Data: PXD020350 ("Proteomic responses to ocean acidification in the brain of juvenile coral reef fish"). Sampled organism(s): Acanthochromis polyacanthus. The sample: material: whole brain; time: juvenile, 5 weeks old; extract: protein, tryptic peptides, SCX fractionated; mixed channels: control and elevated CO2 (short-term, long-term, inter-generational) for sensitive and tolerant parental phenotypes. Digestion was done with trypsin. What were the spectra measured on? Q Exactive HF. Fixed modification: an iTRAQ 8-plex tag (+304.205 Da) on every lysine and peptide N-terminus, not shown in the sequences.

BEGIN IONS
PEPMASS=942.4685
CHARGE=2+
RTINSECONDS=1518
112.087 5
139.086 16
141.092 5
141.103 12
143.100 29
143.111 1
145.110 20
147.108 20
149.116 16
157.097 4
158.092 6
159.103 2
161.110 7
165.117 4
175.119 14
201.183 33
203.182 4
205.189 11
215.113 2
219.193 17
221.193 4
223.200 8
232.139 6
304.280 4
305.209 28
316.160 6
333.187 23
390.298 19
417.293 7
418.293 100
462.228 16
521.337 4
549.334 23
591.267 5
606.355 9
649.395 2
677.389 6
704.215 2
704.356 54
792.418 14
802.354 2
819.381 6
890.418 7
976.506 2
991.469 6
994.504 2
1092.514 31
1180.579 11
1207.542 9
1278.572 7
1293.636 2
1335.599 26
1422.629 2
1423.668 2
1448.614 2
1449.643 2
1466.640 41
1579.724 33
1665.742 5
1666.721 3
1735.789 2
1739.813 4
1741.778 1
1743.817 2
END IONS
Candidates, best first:
#1 IMGADTTADLEETGR (confidence 0.99)
Formula: C70[13C]7H130N21[15N]O30S
Precursor mass error: -1.3 ppm
Share of listed intensity explained: 63%
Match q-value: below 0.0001
Species: Acanthochromis polyacanthus
Interpreted peaks: 175.119 y1; 232.139 y2; 333.187 y3; 462.228 y4; 591.267 y5; 704.356 y6; 819.381 y7; 890.418 y8; 991.469 y9; 1092.514 y10; 1207.542 y11; 1278.572 y12; 1335.599 y13; 1466.640 y14; 418.293 b1; 549.334 b2; 606.355 b3; 677.389 b4; 792.418 b5; 994.504 b7; 1180.579 b9; 158.092 y1-NH3; 215.113 y2-NH3; 316.160 y3-NH3; 802.354 y7-NH3; 1448.614 y14-H2O; 976.506 b7-H2O; 390.298 a1; 521.337 a2; 649.395 a4; 112.087 Imm-R-NH3; 305.209 intact tag